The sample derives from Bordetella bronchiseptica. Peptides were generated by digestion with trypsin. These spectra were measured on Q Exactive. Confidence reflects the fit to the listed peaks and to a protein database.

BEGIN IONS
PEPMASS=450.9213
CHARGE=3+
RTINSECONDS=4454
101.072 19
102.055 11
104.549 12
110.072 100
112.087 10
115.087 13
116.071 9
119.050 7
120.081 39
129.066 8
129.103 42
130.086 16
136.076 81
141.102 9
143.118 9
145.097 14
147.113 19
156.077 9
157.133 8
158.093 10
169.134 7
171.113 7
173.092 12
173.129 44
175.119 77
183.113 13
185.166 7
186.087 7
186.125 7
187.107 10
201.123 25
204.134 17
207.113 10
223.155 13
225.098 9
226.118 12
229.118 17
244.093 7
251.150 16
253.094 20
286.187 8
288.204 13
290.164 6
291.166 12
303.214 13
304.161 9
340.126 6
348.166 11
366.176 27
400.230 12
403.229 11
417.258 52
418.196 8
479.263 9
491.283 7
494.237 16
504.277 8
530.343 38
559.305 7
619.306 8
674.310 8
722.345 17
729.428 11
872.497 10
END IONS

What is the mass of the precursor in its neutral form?
Take the m/z, subtract 1.00728, multiply what remains by 3, and you get 1349.742 Da.

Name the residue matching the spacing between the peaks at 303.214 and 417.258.
The residue matching the gap of 114.044 is asparagine (N), residue mass 114.043.

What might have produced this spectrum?
LDHLGADVINKR [very high]

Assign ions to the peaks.
  110.072 imm(H)
  112.087 imm(R-NH3)
  158.093 y1-NH3
  175.119 y1
  201.123 a2
  229.118 b2
  244.093 GAD internal
  286.187 y2-NH3
  303.214 y2
  304.161 b6(2+)
  348.166 b3-H2O
  366.176 b3
  400.230 y3-NH3
  417.258 y3
  479.263 b4
  530.343 y4
  722.345 b7
  872.497 y8

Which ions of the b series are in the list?
b2, b3, b4, b6 and b7.